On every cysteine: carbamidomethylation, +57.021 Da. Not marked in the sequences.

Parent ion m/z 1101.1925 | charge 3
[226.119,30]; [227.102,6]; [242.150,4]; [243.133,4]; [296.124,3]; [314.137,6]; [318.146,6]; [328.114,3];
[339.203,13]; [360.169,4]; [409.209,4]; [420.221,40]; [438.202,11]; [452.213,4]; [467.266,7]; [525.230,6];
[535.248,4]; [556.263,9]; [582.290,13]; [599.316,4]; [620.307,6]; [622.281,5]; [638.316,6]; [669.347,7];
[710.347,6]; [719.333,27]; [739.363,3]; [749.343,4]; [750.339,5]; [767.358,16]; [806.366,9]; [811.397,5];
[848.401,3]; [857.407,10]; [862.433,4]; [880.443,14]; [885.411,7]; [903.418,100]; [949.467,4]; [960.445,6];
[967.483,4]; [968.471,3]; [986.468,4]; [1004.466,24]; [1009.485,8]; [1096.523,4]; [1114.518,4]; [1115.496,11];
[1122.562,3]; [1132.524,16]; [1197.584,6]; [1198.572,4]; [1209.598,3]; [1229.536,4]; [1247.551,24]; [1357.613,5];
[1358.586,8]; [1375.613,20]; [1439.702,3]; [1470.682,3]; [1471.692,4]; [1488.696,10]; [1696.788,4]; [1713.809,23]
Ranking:
  LEPNPESLELSFTMPQIQDQTPSPSDGSTR (0.98)
Formula: C140H221N37O53S
Precursor error: +3.0 ppm
Matched intensity: 87%
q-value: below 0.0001
Organism: Homo sapiens
Observed mass: 3300.556 Da
Order not shown by the fragments: L1-E2, P3-S7, F12-M14, P15-Q16, G27-R30
Annotated peaks:
420.221  y4
535.248  y5 +D
622.281  y6 +S
719.333  y7 +P
360.169  y7 2+
806.366  y8 +S
903.418  y9 +P
452.213  y9 2+
1004.466  y10 +T
1132.524  y11 +Q
1247.551  y12 +D
1375.613  y13 +Q
1488.696  y14 +I
1713.809  y16 +PQ
857.407  y16 2+
243.133  b2 +LE
767.358  b7
880.443  b8 +L
1009.485  b9 +E
1122.562  b10 +L
1209.598  b11 +S
885.411  y9-H2O
1114.518  y11-H2O
1115.496  y11-NH3
1229.536  y12-H2O
1358.586  y13-NH3
1470.682  y14-H2O
1696.788  y16-NH3
848.401  y16-H2O 2+
749.343  b7-H2O
862.433  b8-H2O
1439.702  b13-H2O
739.363  a7
226.119  int. PQ
227.102  int. EP
242.150  int. QI
296.124  int. PES-H2O
314.137  int. PES
339.203  int. PQI
438.202  int. EPNP
525.230  int. PNPES
556.263  int. PESLE
582.290  int. PQIQD
638.316  int. PNPESL
669.347  int. PESLEL
710.347  int. PQIQDQ
1471.692  y14-H2O isotope

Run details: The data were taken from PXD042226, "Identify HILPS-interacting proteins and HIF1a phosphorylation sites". The sample material stems from Homo sapiens. Experimental condition: material: in vitro kinase reaction (recombinant GST-HIF1a); treatment: kinase: PLK1 T210D (active). Digestion enzyme: trypsin. The mass spectrometer used was Q Exactive, with HCD as the fragmentation method.